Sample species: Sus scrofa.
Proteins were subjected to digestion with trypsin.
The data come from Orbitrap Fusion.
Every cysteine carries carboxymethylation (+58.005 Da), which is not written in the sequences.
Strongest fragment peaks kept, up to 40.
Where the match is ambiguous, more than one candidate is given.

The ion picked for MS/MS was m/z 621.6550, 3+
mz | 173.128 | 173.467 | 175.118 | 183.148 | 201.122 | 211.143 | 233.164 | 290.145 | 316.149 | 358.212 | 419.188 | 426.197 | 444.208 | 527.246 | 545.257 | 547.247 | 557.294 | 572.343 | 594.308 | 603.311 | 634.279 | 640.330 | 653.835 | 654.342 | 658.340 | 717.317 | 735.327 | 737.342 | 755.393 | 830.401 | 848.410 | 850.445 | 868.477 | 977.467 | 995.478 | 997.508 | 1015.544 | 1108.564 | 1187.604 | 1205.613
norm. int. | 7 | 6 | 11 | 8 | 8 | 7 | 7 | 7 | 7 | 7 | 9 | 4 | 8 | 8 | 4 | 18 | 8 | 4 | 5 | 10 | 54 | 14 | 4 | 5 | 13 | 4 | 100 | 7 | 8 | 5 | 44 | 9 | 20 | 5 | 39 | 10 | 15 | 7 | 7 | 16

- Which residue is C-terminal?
  It is arginine (R).

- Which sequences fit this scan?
  LSDAGITPLFLTSQEDR - near certain

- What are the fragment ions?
  173.128	a2
175.118	y1
183.148	internal PL-CO
201.122	b2
211.143	internal PL
290.145	y2
316.149	b3
358.212	internal PLF
419.188	y3
426.197	b5-H2O
444.208	b5
547.247	y4
557.294	b6
572.343	internal PLFLT
594.308	y10-H2O^2
603.311	y10^2
634.279	y5
640.330	b7-H2O
653.835	y11^2
654.342	y11^2 isotope
658.340	b7
717.317	y6-H2O
735.327	y6
755.393	b8
830.401	y7-H2O
848.410	y7
868.477	b9
977.467	y8-H2O
995.478	y8
1015.544	b10
1108.564	y9
1187.604	y10-H2O
1205.613	y10

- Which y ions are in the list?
  y1, y2, y3, y4, y5, y6, y7, y8, y9, y10 and y11.

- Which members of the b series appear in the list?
  b2, b3, b5, b6, b7, b8, b9 and b10.

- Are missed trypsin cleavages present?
  There are none.

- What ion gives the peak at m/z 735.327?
  The signal at m/z 735.327 is annotated y6: the last 6 residues (TSQEDR), charge 1+.